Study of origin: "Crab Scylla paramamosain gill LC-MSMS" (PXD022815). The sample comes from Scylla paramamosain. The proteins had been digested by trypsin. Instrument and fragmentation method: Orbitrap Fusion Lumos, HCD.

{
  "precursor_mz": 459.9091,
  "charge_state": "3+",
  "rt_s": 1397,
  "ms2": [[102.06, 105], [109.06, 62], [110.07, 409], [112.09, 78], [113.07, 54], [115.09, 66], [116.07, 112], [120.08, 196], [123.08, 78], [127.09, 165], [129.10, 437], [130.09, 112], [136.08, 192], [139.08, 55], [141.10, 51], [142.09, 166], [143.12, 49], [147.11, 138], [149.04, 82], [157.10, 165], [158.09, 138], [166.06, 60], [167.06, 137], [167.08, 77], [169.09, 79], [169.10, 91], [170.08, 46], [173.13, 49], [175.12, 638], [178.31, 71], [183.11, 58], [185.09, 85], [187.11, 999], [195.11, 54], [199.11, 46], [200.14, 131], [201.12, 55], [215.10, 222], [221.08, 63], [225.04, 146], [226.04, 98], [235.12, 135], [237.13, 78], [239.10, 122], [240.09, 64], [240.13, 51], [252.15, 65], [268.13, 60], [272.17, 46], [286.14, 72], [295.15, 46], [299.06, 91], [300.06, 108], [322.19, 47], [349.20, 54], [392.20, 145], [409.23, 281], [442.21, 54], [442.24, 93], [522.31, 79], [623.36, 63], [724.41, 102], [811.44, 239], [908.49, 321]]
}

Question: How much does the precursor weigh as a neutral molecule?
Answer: Taking the proton mass 1.00728 off the m/z and then multiplying by 3 gives 1376.705 Da.

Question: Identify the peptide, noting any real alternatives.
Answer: DVASPPSTTLPHR
Confidence: almost certain
Other possibilities: -

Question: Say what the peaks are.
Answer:
110.07,imm(H)
112.09,imm(R-NH3)
157.10,int. SP-CO
158.09,y1-NH3
167.08,int. SP-H2O
175.12,y1
185.09,int. SP
187.11,a2
195.11,int. PP
215.10,b2
235.12,int. PH
268.13,b3-H2O
286.14,b3
295.15,y2-NH3
392.20,y3-NH3
409.23,y3
522.31,y4
623.36,y5
724.41,y6
811.44,y7
908.49,y8

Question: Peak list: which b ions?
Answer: b2 and b3.